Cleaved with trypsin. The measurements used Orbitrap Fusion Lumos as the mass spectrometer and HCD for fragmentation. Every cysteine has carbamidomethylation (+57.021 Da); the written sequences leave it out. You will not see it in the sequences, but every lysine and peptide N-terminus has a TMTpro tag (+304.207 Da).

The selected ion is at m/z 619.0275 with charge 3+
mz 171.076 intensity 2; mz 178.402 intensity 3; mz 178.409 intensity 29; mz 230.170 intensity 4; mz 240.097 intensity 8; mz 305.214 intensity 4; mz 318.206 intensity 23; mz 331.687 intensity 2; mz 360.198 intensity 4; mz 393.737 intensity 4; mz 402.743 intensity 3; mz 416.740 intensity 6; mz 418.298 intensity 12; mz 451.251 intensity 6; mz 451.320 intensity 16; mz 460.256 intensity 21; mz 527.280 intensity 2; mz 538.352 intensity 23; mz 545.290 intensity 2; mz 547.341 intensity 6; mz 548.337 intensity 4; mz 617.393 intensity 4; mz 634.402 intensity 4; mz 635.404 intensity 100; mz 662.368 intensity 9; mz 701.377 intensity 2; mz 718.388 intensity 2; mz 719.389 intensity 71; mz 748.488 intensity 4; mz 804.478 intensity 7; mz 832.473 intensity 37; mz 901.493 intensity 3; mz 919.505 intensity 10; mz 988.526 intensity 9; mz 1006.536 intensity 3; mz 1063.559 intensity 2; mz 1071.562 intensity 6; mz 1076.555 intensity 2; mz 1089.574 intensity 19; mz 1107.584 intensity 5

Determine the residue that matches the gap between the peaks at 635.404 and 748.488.
Between the peaks lies a gap of 113.084, matching leucine or isoleucine (L/I), for which the residue mass is 113.084.

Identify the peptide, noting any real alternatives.
IEDGISSTLPSK (99%)

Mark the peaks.
635.404 -> y3; 719.389 -> b4; 832.473 -> b5; 318.206 -> y3++; 538.352 -> y2; 1089.574 -> b8-H2O; 451.320 -> y1; 418.298 -> b1; 919.505 -> b6; 662.368 -> b3; 988.526 -> b7-H2O; 804.478 -> a5; 547.341 -> b2; 1107.584 -> b8; 748.488 -> y4; 617.393 -> y3-H2O; 305.214 -> tag ion; 1006.536 -> b7; 901.493 -> b6-H2O; 701.377 -> b4-H2O

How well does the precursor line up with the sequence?
Calculation gives m/z 619.0271, hence an error of +0.6 ppm.

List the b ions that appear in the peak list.
b1, b2, b3, b4, b5, b6, b7 and b8.